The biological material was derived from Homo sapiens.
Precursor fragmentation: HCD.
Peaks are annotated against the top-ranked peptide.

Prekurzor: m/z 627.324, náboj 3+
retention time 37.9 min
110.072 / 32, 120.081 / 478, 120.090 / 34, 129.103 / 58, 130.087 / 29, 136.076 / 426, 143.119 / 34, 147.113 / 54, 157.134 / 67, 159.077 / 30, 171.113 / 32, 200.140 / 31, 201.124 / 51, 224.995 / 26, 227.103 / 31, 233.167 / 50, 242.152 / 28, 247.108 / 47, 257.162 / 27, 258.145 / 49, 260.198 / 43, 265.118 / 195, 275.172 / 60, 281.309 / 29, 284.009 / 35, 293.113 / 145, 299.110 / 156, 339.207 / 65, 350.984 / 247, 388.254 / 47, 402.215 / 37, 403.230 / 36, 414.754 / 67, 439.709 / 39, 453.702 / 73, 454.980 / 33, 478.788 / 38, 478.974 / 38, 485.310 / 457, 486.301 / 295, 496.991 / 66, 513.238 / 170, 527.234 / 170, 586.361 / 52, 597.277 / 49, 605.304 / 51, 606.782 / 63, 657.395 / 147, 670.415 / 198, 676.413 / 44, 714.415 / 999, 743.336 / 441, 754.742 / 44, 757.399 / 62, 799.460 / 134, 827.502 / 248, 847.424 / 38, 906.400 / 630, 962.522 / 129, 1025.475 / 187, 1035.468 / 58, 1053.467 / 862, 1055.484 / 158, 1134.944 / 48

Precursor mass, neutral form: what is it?
Result 1878.950 Da; calc: (m/z − 1.00728) × 3.

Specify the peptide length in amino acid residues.
Number of residues: 17.

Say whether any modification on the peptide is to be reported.
Nope.

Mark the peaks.
147.113 (y1) | 275.172 (y2) | 388.254 (y3) | 485.310 (y4) | 586.361 (y5) | 657.395 (y6) | 714.415 (y7) | 827.502 (y8) | 159.077 (b2) | 402.215 (b4) | 743.336 (b7) | 906.400 (b8) | 453.702 (b8²⁺) | 1053.467 (b9) | 527.234 (b9²⁺) | 129.103 (y1-H2O) | 130.087 (y1-NH3) | 257.162 (y2-H2O) | 258.145 (y2-NH3) | 478.788 (y9-H2O²⁺) | 1035.468 (b9-H2O) | 1025.475 (a9) | 143.119 (internal IG-CO) | 171.113 (internal IG) | 227.103 (internal PE) | 242.152 (internal LQ) | 120.081 (Imm-F) | 136.076 (Imm-Y)

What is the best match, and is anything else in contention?
ASSRPEDYFIGATPLQK
Chance of being right: 99%
Competing matches: none